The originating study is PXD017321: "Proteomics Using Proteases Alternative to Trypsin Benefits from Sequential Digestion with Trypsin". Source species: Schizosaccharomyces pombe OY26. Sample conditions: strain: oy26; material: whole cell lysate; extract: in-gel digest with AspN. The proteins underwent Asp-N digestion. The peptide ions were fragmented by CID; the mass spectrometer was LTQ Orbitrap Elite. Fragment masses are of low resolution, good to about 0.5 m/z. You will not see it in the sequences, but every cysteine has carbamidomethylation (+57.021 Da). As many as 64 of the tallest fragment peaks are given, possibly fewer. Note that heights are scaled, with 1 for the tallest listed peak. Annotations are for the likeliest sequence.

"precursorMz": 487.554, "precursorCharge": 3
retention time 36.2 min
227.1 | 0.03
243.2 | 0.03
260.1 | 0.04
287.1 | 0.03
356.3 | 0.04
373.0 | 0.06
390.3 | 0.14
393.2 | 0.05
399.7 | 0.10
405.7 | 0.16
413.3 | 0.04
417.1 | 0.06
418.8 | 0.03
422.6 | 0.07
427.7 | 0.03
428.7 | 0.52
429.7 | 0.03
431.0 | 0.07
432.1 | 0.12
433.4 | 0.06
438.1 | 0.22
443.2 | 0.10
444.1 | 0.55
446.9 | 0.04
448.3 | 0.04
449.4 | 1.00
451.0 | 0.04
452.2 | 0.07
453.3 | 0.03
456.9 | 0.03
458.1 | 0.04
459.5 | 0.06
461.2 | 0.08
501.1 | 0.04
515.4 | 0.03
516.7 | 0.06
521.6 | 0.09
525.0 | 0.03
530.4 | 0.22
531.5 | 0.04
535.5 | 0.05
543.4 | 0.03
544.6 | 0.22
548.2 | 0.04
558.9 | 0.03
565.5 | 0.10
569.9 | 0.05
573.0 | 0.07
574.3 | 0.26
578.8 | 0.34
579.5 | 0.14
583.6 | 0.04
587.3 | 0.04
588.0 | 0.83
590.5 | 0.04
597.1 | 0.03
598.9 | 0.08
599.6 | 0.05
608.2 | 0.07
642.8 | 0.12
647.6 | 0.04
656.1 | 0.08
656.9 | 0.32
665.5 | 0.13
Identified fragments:
| m/z | ion |
|---|---|
| 287.1 | y2 |
| 399.7 | b7-H2O^2 or y8-H2O^2 |
| 438.1 | b12^3 |
| 443.2 | y4-H2O or y12-H2O^3 |
| 444.1 | b8^2 |
| 449.4 | y12^3 |
| 461.2 | y4 |
| 544.6 | b10^2 |
| 574.3 | y5 |
| 578.8 | b11-H2O^2 |
| 588.0 | b11^2 |
Assignment: DGRRCGNAISSHM (0.99)
Chemical formula: C55H93N23O20S2
Source protein: Putative aldehyde dehydrogenase-like protein C9E9.09c (SPAC9E9.09c, O14293)
Organism: Schizosaccharomyces pombe
Precursor neutral mass: 1459.640 Da
Residues whose order the peaks leave open: G2-A8